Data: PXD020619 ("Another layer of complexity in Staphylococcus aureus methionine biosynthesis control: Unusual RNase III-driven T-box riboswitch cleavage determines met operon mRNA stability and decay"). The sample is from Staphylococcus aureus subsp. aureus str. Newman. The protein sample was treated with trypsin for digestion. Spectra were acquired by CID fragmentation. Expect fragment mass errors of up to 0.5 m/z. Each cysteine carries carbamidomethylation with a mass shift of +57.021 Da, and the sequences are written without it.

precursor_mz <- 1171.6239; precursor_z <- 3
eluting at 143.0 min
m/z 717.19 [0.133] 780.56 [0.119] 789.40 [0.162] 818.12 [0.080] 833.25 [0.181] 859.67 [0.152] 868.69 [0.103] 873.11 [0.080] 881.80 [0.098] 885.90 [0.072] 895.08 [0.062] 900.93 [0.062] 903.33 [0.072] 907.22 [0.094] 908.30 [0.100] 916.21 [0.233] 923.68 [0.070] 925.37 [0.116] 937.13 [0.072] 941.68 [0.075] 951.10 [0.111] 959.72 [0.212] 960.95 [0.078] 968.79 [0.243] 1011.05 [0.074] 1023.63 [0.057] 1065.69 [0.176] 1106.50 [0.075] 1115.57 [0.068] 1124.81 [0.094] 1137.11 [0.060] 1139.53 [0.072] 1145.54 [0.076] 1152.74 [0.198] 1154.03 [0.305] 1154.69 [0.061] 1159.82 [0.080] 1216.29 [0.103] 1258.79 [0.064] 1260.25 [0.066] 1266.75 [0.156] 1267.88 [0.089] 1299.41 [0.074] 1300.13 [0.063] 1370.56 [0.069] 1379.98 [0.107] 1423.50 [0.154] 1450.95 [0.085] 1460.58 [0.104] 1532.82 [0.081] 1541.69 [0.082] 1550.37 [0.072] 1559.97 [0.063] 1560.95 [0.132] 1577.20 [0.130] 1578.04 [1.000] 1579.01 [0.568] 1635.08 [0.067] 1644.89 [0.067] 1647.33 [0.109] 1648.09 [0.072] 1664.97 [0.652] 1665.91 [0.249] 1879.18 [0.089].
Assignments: 818.12 -> b_15++, 833.25 -> y_15++, 859.67 -> b_16-H2O++, 868.69 -> b_16++, 916.21 -> b_17-H2O++, 925.37 -> b_17++, 959.72 -> b_18-H2O++, 968.79 -> b_18++, 1065.69 -> y_9, 1152.74 -> y_10, 1266.75 -> y_11, 1267.88 -> y_11 isotope, 1379.98 -> y_12, 1450.95 -> b_13, 1541.69 -> b_28-H2O++, 1550.37 -> b_28++, 1559.97 -> y_14-H2O, 1560.95 -> y_14-NH3, 1578.04 -> y_14, 1635.08 -> b_15, 1664.97 -> y_15, 1665.91 -> y_15 isotope, 1879.18 -> y_17
Proposed sequence: QK(+8)PFQLSASVEQVLATLSPTLNSPYDLYGTTK(+8)
Assignment confidence: probable
Formula: C146[13C]12H250N34[15N]4O51
Theoretical neutral mass: 3511.8421 Da
Error: +2.2 ppm
Backbone bonds with an ion: 10 of 31
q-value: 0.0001
Source protein: Oligopeptidase F (pepF, A0A0H3KGB8)
Position in protein: 143-174
Organism: Staphylococcus aureus
Neutral mass: 3511.850 Da